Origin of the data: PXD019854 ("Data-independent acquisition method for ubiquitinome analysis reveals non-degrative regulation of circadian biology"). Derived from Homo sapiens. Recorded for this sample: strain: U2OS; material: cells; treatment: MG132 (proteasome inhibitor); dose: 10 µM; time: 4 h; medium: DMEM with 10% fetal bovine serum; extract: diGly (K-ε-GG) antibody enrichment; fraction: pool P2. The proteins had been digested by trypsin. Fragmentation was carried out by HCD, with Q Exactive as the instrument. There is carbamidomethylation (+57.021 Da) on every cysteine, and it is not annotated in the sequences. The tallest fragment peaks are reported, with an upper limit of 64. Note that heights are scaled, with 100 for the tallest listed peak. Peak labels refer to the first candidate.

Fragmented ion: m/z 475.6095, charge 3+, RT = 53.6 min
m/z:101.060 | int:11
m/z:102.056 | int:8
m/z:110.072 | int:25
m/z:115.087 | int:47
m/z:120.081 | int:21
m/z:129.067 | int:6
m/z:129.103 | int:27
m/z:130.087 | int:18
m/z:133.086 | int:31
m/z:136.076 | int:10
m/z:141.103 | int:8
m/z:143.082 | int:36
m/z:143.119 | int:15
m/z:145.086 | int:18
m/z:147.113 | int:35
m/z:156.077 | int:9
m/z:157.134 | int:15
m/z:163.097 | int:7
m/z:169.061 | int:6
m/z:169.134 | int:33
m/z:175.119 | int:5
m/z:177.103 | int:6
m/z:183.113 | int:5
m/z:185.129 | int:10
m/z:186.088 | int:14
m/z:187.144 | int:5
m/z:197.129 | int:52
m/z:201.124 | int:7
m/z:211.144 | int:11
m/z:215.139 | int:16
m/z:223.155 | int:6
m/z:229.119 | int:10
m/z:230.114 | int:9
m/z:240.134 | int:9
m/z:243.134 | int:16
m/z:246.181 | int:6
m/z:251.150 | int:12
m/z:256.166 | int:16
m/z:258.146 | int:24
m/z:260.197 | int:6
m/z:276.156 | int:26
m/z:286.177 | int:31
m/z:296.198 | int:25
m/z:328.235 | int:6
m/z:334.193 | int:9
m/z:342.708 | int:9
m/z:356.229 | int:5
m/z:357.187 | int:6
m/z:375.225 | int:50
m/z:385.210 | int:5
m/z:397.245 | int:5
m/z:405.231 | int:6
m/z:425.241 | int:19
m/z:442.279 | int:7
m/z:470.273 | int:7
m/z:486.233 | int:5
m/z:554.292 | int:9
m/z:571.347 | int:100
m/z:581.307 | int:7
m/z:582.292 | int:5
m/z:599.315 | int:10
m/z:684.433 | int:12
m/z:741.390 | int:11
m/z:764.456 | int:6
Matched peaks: y1 +K at 147.113, y2 +E at 276.156, y3 +V at 375.225, y5 +PV at 571.347, y5++ at 286.177, y6 +L at 684.433, b2 +AA at 143.082, b3 +L at 256.166, b4 +E at 385.210, b6 +NK(gg) at 741.390, y1-H2O at 129.103, y1-NH3 at 130.087, y2-H2O at 258.146, a2 at 115.087, internal AL-CO at 157.134, internal PV-CO at 169.134, internal AL at 185.129, internal PV at 197.129, internal VE-CO at 201.124, internal LP at 211.144, internal LE-CO at 215.139, internal VE at 229.119, internal LE at 243.134, internal PVV at 296.198, internal K(gg)L-CO at 328.235, internal K(gg)L at 356.229, internal NK(gg) at 357.187, internal PVVE at 425.241, internal NK(gg)L at 470.273, internal ENK(gg) at 486.233, internal LENK(gg) at 599.315, imm E at 102.056
Top hit: AALENK(gg)LPVVEK [99%]
Molecular formula: C63H109N17O20
Theoretical neutral mass: 1423.8035 Da
Precursor mass error: +2.2 ppm
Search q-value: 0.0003
From protein: Ankyrin repeat domain-containing protein 1 (ANKRD1, Q15327)
Taxon: Homo sapiens